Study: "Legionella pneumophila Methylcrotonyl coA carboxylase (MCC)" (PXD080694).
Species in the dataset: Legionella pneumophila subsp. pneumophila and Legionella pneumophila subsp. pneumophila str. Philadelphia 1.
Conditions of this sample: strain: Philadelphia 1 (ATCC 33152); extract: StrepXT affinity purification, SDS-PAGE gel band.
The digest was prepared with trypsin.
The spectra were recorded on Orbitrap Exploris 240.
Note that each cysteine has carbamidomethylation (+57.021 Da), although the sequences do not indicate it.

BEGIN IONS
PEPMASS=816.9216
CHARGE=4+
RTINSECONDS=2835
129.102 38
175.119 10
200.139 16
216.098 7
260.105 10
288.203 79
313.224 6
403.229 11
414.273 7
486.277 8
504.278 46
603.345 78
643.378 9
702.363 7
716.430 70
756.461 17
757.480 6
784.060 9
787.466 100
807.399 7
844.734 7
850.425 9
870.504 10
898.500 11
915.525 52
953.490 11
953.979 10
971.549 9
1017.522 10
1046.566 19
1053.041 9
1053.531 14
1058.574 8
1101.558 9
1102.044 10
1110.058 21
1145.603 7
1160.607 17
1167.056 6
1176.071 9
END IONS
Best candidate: AKLTTQINTSSQEFKNNQANMQALVTDLR, 99%
PTMs: none; Formula: C137H230N42O48S; Calculated monoisotopic mass: 3263.6568 Da; Precursor error: +0.1 ppm; Taxon: Legionella pneumophila; Stretches of unproven order: A1-K2, T5-Q6, Q12-N17
Fragment matches: 175.119 -> y1 | 200.139 -> b2 | 216.098 -> int. NT | 260.105 -> int. MQ | 288.203 -> y2 | 313.224 -> b3 | 403.229 -> y3 | 414.273 -> b4 | 486.277 -> b9²⁺ | 504.278 -> y4 | 603.345 -> y5 | 643.378 -> b6 | 702.363 -> b19³⁺ | 716.430 -> y6 | 756.461 -> b7 | 784.060 -> b21³⁺ | 787.466 -> y7 | 850.425 -> b23³⁺ | 870.504 -> b8 | 898.500 -> y8-NH3 | 915.525 -> y8 | 953.490 -> b17²⁺ | 971.549 -> b9 | 1017.522 -> b18²⁺ | 1046.566 -> y9 | 1053.041 -> b19²⁺ | 1058.574 -> b10 | 1110.058 -> b20²⁺ | 1145.603 -> b11 | 1160.607 -> y10 | 1167.056 -> b21-NH3²⁺